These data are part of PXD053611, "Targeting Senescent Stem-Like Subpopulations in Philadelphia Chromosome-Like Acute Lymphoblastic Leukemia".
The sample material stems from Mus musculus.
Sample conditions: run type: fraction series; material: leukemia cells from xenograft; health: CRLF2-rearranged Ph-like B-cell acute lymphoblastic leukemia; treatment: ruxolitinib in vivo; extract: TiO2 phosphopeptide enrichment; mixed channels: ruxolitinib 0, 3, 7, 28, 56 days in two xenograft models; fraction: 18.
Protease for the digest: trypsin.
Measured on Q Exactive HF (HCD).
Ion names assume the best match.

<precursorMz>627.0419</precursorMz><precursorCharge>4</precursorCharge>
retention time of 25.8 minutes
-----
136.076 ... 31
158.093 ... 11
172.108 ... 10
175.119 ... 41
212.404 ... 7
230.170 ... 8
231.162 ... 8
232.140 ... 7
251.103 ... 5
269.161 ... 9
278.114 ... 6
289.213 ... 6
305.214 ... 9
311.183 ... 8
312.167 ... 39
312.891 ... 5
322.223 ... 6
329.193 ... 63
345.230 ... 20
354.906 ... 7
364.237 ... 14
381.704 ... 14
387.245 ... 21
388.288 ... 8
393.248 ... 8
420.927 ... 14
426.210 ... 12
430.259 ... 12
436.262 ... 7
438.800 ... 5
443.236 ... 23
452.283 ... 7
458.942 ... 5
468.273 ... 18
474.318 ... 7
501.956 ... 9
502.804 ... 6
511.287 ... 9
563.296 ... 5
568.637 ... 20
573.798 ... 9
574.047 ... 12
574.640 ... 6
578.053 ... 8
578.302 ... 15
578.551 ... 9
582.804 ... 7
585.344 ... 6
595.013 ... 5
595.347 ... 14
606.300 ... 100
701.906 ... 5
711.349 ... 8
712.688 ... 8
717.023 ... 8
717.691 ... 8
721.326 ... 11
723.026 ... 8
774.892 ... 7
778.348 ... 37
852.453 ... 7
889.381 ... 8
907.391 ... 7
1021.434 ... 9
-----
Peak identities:
y1: 175.119
y2: 232.140
y3: 329.193
y4: 443.236
y5: 606.300
y6: 721.326
y7: 778.348
y8: 907.391
y9: 1021.434
b1++: 231.162
b3+++: 322.223
y1-NH3: 158.093
y3-H2O: 311.183
y3-NH3: 312.167
y4-NH3: 426.210
y8-H2O: 889.381
b2-NH3++: 438.800
b3-NH3++: 474.318
int. YN: 278.114
imm Y: 136.076
cleaved tag: 305.214
Rank 1: [TMTpro]-RK[TMTpro]AS[Phospho]GS[Phospho]ENEGDYNPGR
Probability correct: 99%
PTMs: a TMTpro tag on the N-terminus, a TMTpro tag on K2, phosphorylation on S4 and phosphorylation on S6; Elemental formula: C85[13C]14H161N27[15N]4O40P2; Error: +1.7 ppm; Cleavages seen: 11 of 15; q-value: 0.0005; Protein's organism: Mus musculus; Stretches of unproven order: K2-A3, S4-E7